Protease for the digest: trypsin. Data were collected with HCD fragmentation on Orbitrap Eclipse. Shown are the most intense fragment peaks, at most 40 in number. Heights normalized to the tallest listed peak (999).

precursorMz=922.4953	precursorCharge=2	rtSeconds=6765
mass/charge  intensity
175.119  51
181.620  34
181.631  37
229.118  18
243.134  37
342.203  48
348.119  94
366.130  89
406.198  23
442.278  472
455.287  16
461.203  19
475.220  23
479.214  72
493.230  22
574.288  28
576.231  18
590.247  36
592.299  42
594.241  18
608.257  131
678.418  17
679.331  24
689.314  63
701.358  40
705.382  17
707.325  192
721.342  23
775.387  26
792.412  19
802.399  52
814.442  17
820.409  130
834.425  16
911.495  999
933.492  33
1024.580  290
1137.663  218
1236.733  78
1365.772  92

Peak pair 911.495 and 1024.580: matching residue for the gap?
gap=113.085; residue=leucine or isoleucine (L/I); residue mass=113.084

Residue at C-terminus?
It is arginine (R).

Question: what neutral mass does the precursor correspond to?
Take the m/z, subtract 1.00728, multiply what remains by 2, and you get 1842.976 Da.

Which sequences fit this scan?
DSYIEVLLPLGSDPGLR
Estimated confidence: 99%

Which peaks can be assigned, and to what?
175.12 y1 | 229.12 int(EV) | 243.13 int(IE) | 342.20 int(IEV) | 348.12 b3-H2O | 366.13 b3 | 406.20 int(YIE) | 442.28 y4 | 455.29 int(IEVL) | 461.20 b4-H2O | 479.21 b4 | 493.23 int(SYIE) | 590.25 b5-H2O | 608.26 b5 | 679.33 a6 | 689.31 b6-H2O | 701.36 y7 | 707.33 b6 | 792.41 a7 | 802.40 b7-H2O | 814.44 y8 | 820.41 b7 | 911.50 y9 | 933.49 b8 | 1024.58 y10 | 1137.66 y11 | 1236.73 y12 | 1365.77 y13